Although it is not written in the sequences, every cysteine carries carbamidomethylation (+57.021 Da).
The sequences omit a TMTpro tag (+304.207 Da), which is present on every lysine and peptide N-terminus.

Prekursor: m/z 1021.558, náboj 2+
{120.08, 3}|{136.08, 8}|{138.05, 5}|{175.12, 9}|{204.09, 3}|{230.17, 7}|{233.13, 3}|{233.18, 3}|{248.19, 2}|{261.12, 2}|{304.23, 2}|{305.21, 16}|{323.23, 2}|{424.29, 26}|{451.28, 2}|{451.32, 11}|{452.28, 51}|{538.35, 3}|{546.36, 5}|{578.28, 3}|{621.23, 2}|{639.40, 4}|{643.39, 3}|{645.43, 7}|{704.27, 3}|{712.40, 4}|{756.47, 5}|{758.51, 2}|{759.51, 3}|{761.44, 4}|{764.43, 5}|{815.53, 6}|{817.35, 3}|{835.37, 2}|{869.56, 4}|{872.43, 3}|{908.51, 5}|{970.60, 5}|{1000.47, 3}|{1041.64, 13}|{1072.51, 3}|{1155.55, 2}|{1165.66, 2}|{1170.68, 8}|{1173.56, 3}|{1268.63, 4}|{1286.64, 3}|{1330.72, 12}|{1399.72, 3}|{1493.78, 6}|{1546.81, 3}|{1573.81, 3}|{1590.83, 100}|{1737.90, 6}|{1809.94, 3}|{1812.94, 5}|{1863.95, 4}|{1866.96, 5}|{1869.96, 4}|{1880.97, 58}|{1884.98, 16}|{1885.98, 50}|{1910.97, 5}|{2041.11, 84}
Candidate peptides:
  FPYCEATLLQQLVR (firm)
Modified residues: only the fixed ones; Formula: C87[13C]7H149N21[15N]2O25S; Theoretical neutral mass: 2041.0991 Da; Intensity explained: 47%; Bonds covered: 10 of 13; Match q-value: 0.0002; Source protein: Ankyrin repeat and MYND domain containing 2 (Ankmy2, A0ABK0LW01); Location: 338-351; Stretches of unproven order: Q10-V13
Peak assignments:
y1: 175.12
y5: 643.39
y6: 756.47
y7: 869.56
y8: 970.60
y9: 1041.64
y10: 1170.68
y11: 1330.72
y12: 1493.78
y13: 1590.83
b1: 452.28
b3: 712.40
b4: 872.43
b6: 1072.51
b7: 1173.56
b8: 1286.64
b9: 1399.72
y13-17: 1573.81
b7-18: 1155.55
b8-18: 1268.63
a1: 424.29
int(PY-28): 233.13
int(PY): 261.12
int(PYCEA): 621.23
imm(F): 120.08
imm(Y): 136.08
tag ion: 305.21

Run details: Species of origin: Rattus norvegicus. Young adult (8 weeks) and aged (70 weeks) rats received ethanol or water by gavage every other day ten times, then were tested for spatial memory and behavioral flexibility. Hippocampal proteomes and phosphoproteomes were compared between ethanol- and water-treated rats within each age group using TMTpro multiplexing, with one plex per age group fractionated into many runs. Recorded for this sample: material: hippocampus; time: young adult (8 weeks old at start); tmt mix: ethanol gavage and water gavage rats; fraction: 14. Proteins were subjected to digestion with trypsin. Instrument of acquisition: Q Exactive HF.